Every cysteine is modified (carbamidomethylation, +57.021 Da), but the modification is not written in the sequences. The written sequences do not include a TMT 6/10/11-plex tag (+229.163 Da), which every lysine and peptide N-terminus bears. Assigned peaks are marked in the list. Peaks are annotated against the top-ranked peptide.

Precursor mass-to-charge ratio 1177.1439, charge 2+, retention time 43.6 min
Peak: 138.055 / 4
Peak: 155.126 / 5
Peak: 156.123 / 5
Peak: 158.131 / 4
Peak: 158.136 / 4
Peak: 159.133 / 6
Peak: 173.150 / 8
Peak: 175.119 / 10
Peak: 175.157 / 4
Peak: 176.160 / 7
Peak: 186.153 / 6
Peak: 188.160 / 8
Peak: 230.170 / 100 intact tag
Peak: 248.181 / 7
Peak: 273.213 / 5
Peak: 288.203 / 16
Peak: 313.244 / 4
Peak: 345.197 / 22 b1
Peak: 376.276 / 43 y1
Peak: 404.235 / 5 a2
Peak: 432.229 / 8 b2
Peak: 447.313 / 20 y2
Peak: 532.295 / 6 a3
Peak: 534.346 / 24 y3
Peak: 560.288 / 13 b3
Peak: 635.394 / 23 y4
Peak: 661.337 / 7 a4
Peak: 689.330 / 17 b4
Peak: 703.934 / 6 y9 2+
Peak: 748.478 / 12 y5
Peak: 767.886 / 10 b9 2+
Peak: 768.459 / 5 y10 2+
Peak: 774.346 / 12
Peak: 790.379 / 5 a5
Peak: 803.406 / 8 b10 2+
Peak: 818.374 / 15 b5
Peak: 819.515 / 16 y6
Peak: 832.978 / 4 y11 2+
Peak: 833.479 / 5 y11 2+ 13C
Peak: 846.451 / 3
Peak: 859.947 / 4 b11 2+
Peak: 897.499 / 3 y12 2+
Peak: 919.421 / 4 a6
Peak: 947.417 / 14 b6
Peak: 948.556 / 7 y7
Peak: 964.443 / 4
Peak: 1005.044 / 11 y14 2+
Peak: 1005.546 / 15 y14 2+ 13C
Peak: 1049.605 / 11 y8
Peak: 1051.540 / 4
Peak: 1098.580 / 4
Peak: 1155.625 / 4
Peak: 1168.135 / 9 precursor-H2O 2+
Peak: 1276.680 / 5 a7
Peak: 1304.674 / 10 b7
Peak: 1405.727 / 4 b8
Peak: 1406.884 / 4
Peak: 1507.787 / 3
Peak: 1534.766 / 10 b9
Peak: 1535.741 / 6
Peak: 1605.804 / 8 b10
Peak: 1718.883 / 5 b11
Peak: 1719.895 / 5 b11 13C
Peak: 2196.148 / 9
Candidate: DSQEEEKTEALTSAK
Confidence in the match: 99%
Modifications: only the fixed ones
Formula: C91[13C]12H172N21[15N]3O37
Calculated mass: 2352.2629 Da
Matched intensity: 76%
Bond coverage: 14 of 14
Stretches of unproven order: none

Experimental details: The analysed material came from Mus musculus. Conditions of this sample: material: skeletal muscle. The proteins underwent trypsin digestion. Source instrument: Q Exactive HF.